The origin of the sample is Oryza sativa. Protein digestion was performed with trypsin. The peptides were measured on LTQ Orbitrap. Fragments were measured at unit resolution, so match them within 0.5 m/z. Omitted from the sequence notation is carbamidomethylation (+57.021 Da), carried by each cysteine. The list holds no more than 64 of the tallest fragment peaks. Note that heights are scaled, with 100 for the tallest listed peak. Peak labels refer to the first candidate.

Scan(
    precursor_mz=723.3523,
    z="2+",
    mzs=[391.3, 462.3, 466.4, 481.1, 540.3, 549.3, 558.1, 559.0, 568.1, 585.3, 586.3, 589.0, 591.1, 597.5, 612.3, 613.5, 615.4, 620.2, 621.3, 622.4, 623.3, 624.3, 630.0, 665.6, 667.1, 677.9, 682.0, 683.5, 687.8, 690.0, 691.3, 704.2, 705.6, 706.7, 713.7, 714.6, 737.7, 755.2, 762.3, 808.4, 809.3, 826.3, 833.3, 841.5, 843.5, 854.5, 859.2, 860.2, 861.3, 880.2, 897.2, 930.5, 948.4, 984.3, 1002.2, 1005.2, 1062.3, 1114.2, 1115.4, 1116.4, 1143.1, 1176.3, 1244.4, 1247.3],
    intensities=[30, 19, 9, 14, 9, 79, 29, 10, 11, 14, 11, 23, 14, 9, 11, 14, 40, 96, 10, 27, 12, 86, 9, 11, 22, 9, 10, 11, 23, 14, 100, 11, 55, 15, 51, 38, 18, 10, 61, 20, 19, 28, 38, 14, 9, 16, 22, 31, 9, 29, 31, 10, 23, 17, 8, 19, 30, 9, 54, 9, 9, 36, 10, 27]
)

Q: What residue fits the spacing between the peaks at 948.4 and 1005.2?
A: A gap of 56.8 fits glycine (G), residue mass 57.0.

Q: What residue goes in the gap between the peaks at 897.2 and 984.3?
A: The step is 87.1; serine (S) has residue mass 87.0 and matches it.

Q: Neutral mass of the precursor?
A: M = (m/z − 1.00728) × 2 = 1444.690 Da.

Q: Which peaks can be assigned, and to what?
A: 391.3 y3 +SER | 462.3 y4 +A | 549.3 y5 +S | 620.2 y6 +A | 691.3 y7 +A | 762.3 y8 +A | 833.3 y9 +A | 948.4 y10 +D | 1005.2 y11 +G | 1062.3 y12 +G | 1176.3 y13 +N | 589.0 y13++ | 1247.3 y14 +A | 624.3 y14++ | 755.2 b9 | 826.3 b10 +A | 897.2 b11 +A | 984.3 b12 +S | 481.1 b6-NH3 | 667.1 b8-NH3 | 585.3 a7 | 621.3 y6 isotope

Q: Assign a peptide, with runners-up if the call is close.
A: VVANGGDAAAASASER (0.99)

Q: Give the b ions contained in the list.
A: b9, b10, b11 and b12.

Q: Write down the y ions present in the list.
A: y3, y4, y5, y6, y7, y8, y9, y10, y11, y12, y13 and y14.

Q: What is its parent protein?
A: Glutamate decarboxylase (OSJNBa0031O09.06, Q8LLP2), residues 472 to 487 (not unique: other genes encoding it, 2).